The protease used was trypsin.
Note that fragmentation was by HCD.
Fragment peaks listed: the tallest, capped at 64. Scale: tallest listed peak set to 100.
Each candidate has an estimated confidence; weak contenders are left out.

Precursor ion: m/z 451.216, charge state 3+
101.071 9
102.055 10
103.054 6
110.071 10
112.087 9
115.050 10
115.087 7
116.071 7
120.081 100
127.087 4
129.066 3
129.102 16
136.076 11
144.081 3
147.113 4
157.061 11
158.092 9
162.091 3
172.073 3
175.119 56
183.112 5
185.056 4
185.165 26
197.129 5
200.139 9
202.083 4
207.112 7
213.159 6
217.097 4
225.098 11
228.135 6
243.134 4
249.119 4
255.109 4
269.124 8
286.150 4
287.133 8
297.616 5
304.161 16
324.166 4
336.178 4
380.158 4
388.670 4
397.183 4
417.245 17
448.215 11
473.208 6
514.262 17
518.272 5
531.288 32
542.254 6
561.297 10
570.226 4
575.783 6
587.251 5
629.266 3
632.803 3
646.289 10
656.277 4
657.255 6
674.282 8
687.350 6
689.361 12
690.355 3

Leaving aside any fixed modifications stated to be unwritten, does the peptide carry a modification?
No modifications to list.

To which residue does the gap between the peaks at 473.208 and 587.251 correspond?
The interval measures 114.043 and matches asparagine (N), residue mass 114.043.

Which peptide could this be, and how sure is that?
SNDRNSFNLER - 99%

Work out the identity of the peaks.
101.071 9 none
102.055 10 imm(E)
103.054 6 none
110.071 10 none
112.087 9 imm(R-NH3)
115.050 10 none
115.087 7 none
116.071 7 none
120.081 100 imm(F)
127.087 4 none
129.066 3 none
129.102 16 none
136.076 11 none
144.081 3 none
147.113 4 none
157.061 11 none
158.092 9 y1-NH3
162.091 3 none
172.073 3 none
175.119 56 y1
183.112 5 none
185.056 4 b2-NH3
185.165 26 none
197.129 5 none
200.139 9 internal NL-CO
202.083 4 b2
207.112 7 none
213.159 6 none
217.097 4 none
225.098 11 none
228.135 6 internal NL
243.134 4 internal LE
249.119 4 none
255.109 4 none
269.124 8 none
286.150 4 y2-H2O
287.133 8 y2-NH3
297.616 5 none
304.161 16 y2
324.166 4 none
336.178 4 none
380.158 4 none
388.670 4 none
397.183 4 none
417.245 17 y3
448.215 11 none
473.208 6 b4
514.262 17 y4-NH3
518.272 5 y8++
531.288 32 y4
542.254 6 none
561.297 10 none
570.226 4 b5-NH3
575.783 6 y9++
587.251 5 b5
629.266 3 none
632.803 3 y10++
646.289 10 a6
656.277 4 b6-H2O
657.255 6 b6-NH3
674.282 8 b6
687.350 6 none
689.361 12 none
690.355 3 none

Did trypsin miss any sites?
Missed cleavages: 1; C-terminal to R4.

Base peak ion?
Assignment for m/z 120.081: imm(F), i.e. the immonium ion of phenylalanine.

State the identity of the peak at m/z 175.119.
The peak at m/z 175.119 is y1: the last residue (R), charge 1+.